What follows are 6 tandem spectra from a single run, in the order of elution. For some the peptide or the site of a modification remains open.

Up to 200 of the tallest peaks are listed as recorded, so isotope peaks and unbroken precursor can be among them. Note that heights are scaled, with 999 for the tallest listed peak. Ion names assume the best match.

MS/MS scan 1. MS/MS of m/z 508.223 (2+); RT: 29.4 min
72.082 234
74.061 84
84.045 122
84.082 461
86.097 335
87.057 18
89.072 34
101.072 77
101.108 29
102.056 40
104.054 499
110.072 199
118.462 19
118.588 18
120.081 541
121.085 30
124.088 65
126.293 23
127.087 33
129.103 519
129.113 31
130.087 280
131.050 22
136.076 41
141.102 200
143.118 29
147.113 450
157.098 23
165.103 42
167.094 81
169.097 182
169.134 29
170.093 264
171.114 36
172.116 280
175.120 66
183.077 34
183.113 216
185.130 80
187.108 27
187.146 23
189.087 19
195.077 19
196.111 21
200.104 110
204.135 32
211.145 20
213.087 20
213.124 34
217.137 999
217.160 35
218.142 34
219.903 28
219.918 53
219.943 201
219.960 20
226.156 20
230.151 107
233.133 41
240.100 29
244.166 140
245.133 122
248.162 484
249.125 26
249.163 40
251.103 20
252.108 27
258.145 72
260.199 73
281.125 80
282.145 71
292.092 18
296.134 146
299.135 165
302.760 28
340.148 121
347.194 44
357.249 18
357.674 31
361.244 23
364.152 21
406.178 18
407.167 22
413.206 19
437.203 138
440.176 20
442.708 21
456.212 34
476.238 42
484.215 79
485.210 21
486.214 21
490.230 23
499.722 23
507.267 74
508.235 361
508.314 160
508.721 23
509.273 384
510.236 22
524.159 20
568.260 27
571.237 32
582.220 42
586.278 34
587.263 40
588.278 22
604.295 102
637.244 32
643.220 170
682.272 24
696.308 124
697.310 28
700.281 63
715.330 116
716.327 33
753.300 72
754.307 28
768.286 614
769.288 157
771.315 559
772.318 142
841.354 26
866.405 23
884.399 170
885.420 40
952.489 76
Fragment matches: 147.113: y1 +K | 248.162: y2 +T | 456.212: y4 +AD(na) | 571.237: y5 +D | 700.281: y6 +E | 771.315: y7 +A | 884.399: y8 +L | 442.708: y8++ | 245.133: b2 +ML | 768.286: b7 | 129.103: y1-H2O | 130.087: y1-NH3 | 230.151: y2-H2O | 682.272: y6-H2O | 753.300: y7-H2O | 866.405: y8-H2O | 217.137: a2 | 185.130: int(LA) | 74.061: imm(T) | 84.045: imm(E-H2O) | 84.082: imm(K-NH3) | 86.097: imm(L/I) | 101.108: imm(K) | 102.056: imm(E) | 104.054: imm(M) | 218.142: a2 13C | 249.163: y2 13C | 754.307: y7-H2O 13C | 769.288: b7 13C | 772.318: y7 13C
Candidate peptides:
1. MLAEDADTK, carrying a sodium ion in place of a proton (+21.982 Da) at an undetermined site 90%

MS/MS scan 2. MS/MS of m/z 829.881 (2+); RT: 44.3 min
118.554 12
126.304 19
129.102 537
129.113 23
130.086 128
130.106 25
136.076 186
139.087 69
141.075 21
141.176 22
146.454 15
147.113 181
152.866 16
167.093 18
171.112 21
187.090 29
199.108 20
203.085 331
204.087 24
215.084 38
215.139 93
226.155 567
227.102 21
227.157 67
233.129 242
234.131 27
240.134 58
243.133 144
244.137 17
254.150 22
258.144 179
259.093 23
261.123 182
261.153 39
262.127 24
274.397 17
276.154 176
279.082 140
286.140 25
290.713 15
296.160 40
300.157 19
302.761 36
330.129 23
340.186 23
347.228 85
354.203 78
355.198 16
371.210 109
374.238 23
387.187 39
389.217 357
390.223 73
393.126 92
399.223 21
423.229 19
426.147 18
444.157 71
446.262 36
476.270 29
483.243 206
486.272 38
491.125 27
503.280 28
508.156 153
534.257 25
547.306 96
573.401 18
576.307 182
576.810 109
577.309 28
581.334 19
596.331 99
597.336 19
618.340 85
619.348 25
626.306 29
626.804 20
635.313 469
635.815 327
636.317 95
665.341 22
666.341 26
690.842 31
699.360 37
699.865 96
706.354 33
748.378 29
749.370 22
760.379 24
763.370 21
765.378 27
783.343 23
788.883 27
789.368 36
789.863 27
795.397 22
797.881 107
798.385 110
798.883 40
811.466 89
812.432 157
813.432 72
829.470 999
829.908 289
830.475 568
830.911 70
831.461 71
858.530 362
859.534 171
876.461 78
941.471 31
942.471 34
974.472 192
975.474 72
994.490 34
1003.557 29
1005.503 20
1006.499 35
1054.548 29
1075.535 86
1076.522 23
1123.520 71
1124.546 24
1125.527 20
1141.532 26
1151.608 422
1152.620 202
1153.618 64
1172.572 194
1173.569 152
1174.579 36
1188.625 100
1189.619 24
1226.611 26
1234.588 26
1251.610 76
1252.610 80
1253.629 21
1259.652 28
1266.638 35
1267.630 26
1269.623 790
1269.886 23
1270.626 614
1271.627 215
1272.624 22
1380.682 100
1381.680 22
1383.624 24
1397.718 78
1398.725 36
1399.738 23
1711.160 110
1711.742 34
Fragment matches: 147.113: y1 +K | 276.154: y2 +E | 446.262: y4 +GI | 547.306: y5 +T | 618.340: y6 +A | 812.432: y7 +H(cam) | 941.471: y8 +E | 1054.548: y9 +L | 1151.608: y10 +P | 576.307: y10++ | 1266.638: y11 +D | 1380.682: y12 +N | 690.842: y12++ | 279.082: b2 +MM(ox) | 393.126: b3 +N | 508.156: b4 +D | 1383.624: b12 | 129.102: y1-H2O | 130.086: y1-NH3 | 258.144: y2-H2O | 795.397: y7-NH3 | 215.084: b2-CH4SO | 444.157: b4-CH4SO | 491.125: b4-NH3 | 797.881: prec-CH4SO++ | 300.157: int(GIE) | 340.186: int(PLE) | 706.354: int(PLEH(cam)AT) | 130.106: y1-H2O 13C | 576.810: y10++ 13C | 577.309: y10++ 13C2 | 619.348: y6 13C | 798.385: prec-CH4SO++ 13C | 798.883: prec-CH4SO++ 13C2 | 813.432: y7 13C | 942.471: y8 13C | 1152.620: y10 13C | 1153.618: y10 13C2 | 1381.680: y12 13C
Candidate peptides:
1. MM(ox)NDPLEH(cam)ATGIEK 45%
2. M(ox)MNDPLEH(cam)ATGIEK 30%
3. something unlisted 25%

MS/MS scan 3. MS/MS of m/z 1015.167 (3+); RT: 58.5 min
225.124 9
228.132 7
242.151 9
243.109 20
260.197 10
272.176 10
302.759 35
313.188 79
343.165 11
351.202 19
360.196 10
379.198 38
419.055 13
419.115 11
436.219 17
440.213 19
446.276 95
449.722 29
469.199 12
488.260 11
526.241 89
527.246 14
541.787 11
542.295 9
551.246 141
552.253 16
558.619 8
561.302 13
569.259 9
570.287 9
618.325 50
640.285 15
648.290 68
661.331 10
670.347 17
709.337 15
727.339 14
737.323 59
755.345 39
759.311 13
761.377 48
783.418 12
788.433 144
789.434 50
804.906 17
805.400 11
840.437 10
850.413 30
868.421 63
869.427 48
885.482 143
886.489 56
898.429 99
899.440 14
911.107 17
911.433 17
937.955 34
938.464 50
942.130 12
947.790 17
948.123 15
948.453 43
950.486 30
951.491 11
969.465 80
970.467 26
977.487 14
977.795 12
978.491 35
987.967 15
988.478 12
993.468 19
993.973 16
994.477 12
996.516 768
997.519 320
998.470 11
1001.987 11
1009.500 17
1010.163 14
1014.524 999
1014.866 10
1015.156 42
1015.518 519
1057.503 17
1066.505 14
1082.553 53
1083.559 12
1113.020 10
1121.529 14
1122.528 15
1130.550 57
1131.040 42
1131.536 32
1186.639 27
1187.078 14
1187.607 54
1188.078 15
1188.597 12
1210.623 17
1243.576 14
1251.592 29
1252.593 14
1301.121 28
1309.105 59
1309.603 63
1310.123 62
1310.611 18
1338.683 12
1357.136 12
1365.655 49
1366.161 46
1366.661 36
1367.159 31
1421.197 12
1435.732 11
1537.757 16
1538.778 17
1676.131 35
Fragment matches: 360.196: y3 +NAR | 488.260: y4 +Q | 648.290: y5 +C(cam) | 761.377: y6 +L | 898.429: y7 +H | 449.722: y7++ | 969.465: y8 +A | 1082.553: y9 +L | 541.787: y9++ | 1210.623: y10 +Q | 1338.683: y11 +Q | 1537.757: y13 +AQ | 804.906: y14++ +A | 937.955: y16++ +HE | 1001.987: y17++ +Q | 1130.550: y19++ +EQ | 1187.078: y20++ +L | 1251.592: y21++ +E | 1309.105: y22++ +D | 1365.655: y23++ +L | 313.188: b3 +LAQ | 670.347: b6 +LDE | 783.418: b7 +L | 661.331: y11-NH3++ | 993.468: y17-NH3++ | 1057.503: y18-NH3++ | 1121.529: y19-H2O++ | 1357.136: y23-NH3++ | 1421.197: y24-NH3++ | 709.337: b12-NH3++ | 899.440: y7 13C | 938.464: y16++ 13C | 970.467: y8 13C | 993.973: y17-NH3++ 13C | 994.477: y17-NH3++ 13C2 | 1083.559: y9 13C | 1309.603: y22++ 13C | 1366.161: y23++ 13C | 1366.661: y23++ 13C2 | 1367.159: y23++ 13C3
Candidate peptides:
1. LAQLDELEQQHEAAQQQLAHLC(cam)QNAR selected as M+1 98%
PTMs: carbamidomethylation on C22; Elemental formula: C126H204N42O44S

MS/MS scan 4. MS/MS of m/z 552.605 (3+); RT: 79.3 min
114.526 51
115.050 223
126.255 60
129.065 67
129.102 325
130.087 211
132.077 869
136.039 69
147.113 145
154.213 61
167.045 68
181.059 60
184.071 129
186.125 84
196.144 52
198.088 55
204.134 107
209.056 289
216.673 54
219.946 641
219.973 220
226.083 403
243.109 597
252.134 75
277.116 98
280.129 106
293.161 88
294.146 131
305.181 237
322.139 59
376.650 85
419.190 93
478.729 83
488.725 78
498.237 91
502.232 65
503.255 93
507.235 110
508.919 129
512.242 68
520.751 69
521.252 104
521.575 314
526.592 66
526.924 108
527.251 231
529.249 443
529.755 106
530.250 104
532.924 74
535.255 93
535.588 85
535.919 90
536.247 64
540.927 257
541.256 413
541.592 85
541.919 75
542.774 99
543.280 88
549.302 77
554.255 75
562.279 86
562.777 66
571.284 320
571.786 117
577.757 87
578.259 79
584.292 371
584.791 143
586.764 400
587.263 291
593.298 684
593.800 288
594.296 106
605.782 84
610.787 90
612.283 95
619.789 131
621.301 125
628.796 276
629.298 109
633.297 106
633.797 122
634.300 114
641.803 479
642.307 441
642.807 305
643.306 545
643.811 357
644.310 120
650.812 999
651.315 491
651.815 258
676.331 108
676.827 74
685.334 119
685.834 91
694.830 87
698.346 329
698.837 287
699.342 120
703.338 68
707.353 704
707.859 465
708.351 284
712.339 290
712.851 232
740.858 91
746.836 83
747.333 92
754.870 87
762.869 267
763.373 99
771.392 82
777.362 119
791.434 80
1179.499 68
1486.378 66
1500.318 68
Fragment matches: 147.113: y1 +K | 204.134: y2 +G | 305.181: y3 +T | 549.302: y5 +ML | 542.774: y10++ | 593.298: y11++ +T | 650.812: y12++ +D | 707.353: y13++ +I | 243.109: b2 +NQ | 643.306: b6 | 129.102: y1-H2O | 130.087: y1-NH3 | 186.125: y2-H2O | 584.292: y11-H2O++ | 641.803: y12-H2O++ | 698.346: y13-H2O++ | 698.837: y13-NH3++ | 762.869: y14-NH3++ | 226.083: b2-NH3 | 554.255: b5-H2O | 543.280: y10++ 13C | 584.791: y11-H2O++ 13C | 593.800: y11++ 13C | 642.307: y12-H2O++ 13C | 642.807: y12-H2O++ 13C2 | 644.310: b6 13C | 651.315: y12++ 13C | 651.815: y12++ 13C2 | 699.342: y13-NH3++ 13C | 707.859: y13++ 13C | 763.373: y14-NH3++ 13C
Candidate peptides:
1. NQIDTAALIEMLTGK plus a calcium ion in place of two protons (+37.947 Da), site not determined 90%

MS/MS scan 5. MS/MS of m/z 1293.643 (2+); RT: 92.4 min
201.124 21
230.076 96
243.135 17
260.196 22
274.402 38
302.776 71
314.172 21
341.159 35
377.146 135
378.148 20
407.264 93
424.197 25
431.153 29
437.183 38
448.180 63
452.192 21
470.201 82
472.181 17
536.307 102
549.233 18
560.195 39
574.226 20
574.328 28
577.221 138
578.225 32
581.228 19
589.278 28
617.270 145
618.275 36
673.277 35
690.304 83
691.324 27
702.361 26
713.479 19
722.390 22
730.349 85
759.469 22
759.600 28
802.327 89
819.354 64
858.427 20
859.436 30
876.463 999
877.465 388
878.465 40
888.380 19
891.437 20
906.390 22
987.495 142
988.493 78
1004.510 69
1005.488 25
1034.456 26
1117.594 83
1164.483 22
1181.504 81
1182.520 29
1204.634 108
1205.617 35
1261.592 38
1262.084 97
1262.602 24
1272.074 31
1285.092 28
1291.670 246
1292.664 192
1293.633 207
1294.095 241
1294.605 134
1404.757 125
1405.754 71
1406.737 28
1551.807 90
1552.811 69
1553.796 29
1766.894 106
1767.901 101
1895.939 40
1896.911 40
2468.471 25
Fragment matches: 260.196: y2 +IK | 407.264: y3 +F | 536.307: y4 +E | 722.390: y5 +W | 876.463: y7 +PG | 1004.510: y8 +Q | 1117.594: y9 +L | 1204.634: y10 +S | 1291.670: y11 +S | 1404.757: y12 +I | 1551.807: y13 +F | 1766.894: y15 +SQ | 1895.939: y16 +E | 230.076: b2 +DN | 377.146: b3 +F | 448.180: b4 +A | 577.221: b5 +E | 690.304: b6 +L | 819.354: b7 +E | 906.390: b8 +S | 1034.456: b9 +Q | 1181.504: b10 +F | 859.436: y7-NH3 | 987.495: y8-NH3 | 431.153: b4-NH3 | 560.195: b5-NH3 | 673.277: b6-NH3 | 802.327: b7-NH3 | 888.380: b8-H2O | 1164.483: b10-NH3 | 201.124: int(IS) | 243.135: int(EL) | 314.172: int(AEL) | 341.159: int(PGW) | 470.201: int(PGWE) | 617.270: int(PGWEF) | 730.349: int(PGWEFI) | 378.148: b3 13C | 578.225: b5 13C | 618.275: int(PGWEF) 13C | 877.465: y7 13C | 878.465: y7 13C2 | 988.493: y8-NH3 13C | 1292.664: y11 13C | 1405.754: y12 13C | 1552.811: y13 13C | 1767.901: y15 13C
Candidate peptides:
1. DNFAELESQFISSLQPGWEFIK selected as M+1 99%
PTMs: none; Elemental formula: C120H173N27O37

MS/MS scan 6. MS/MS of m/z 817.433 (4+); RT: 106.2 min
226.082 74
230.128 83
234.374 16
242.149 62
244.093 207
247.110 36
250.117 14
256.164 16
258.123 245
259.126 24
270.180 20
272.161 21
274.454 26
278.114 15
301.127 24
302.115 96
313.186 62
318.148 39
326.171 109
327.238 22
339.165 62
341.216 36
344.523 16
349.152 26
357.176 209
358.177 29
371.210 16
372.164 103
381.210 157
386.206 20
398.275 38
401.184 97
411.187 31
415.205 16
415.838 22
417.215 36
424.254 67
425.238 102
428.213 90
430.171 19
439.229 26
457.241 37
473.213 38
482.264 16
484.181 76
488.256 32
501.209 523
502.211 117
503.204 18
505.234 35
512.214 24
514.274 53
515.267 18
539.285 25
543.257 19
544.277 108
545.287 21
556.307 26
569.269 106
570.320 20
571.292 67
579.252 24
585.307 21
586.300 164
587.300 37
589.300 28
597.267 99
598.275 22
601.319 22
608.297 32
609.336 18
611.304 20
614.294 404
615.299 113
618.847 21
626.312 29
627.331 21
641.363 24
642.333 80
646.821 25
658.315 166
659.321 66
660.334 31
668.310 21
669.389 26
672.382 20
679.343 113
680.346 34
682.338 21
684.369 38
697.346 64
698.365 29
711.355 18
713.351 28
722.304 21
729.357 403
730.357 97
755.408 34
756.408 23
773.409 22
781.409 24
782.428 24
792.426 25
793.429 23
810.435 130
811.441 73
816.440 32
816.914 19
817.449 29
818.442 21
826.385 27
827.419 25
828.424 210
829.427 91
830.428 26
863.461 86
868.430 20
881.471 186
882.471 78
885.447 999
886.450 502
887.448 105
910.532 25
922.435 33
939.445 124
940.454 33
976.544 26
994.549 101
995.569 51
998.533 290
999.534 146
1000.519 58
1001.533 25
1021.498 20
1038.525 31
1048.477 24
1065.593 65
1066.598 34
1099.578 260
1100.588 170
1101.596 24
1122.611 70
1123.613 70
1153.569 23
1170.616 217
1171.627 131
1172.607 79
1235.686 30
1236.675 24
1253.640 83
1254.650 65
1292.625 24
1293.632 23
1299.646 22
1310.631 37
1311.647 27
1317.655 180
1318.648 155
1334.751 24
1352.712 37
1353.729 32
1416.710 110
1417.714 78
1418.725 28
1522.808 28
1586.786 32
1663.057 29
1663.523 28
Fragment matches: 381.210: y3 +YAK | 544.277: y4 +Y | 658.315: y5 +N | 729.357: y6 +A | 828.424: y7 +V | 885.447: y8 +G | 998.533: y9 +I | 1099.578: y10 +T | 1170.616: y11 +A | 1317.655: y12 +M(ox) | 1416.710: y13 +V | 258.123: b2 +AW | 372.164: b3 +N | 501.209: b4 +E | 614.294: b5 +I | 1038.525: b9 | 1310.631: b13 | 1299.646: y12-H2O | 1352.712: y13-CH4SO | 484.181: b4-NH3 | 597.267: b5-NH3 | 922.435: b8-NH3 | 1021.498: b9-NH3 | 1292.625: b13-H2O | 230.128: a2 | 473.213: a4 | 586.300: a5 | 226.082: int(NE-H2O) | 242.149: int(LAG) | 244.093: int(NE) | 247.110: int(VM(ox)) | 250.117: int(NY-CO) | 256.164: int(ALA) | 270.180: int(IVG) | 272.161: int(SAL) | 278.114: int(NY) | 301.127: int(WN) | 313.186: int(ALAG) | 318.148: int(VM(ox)A) | 326.171: int(IPD) | 339.165: int(NEI-H2O) | 341.216: int(AGIV) | 349.152: int(ANY) | 357.176: int(NEI) | 417.215: int(GIVM(ox)) | 425.238: int(PDIV) | 430.171: int(WNE) | 482.264: int(PDIVG) | 512.214: int(ANYY) | 539.285: int(PDIVGG) | 543.257: int(WNEI) | 259.126: b2 13C | 358.177: int(NEI) 13C | 502.211: b4 13C | 587.300: a5 13C | 598.275: b5-NH3 13C | 615.299: b5 13C | 659.321: y5 13C | 730.357: y6 13C | 829.427: y7 13C | 830.428: y7 13C2 | 886.450: y8 13C | 887.448: y8 13C2 | 999.534: y9 13C | 1100.588: y10 13C | 1101.596: y10 13C2 | 1171.627: y11 13C | 1293.632: b13-H2O 13C | 1318.648: y12 13C | 1417.714: y13 13C | 1418.725: y13 13C2
Candidate peptides:
1. AWNEIPDIVGGSALALAGIVM(ox)ATIGVANYYAK selected as M+2 99%
PTMs: oxidation on M21; Elemental formula: C149H234N36O44S

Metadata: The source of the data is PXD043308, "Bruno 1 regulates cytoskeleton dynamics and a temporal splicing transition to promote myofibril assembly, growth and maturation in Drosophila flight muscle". Sampled organism(s): Drosophila melanogaster. Dissected flight muscle (30 flies per sample) processed with iST kit (trypsin); peptides separated on 25 cm C18 nanoLC column, 100 min gradient; Q Exactive HF, data-dependent top-10 acquisition, label-free. Conditions of this sample: material: flight muscle. Digested with trypsin. MS instrument: Q Exactive HF | fragmentation: HCD.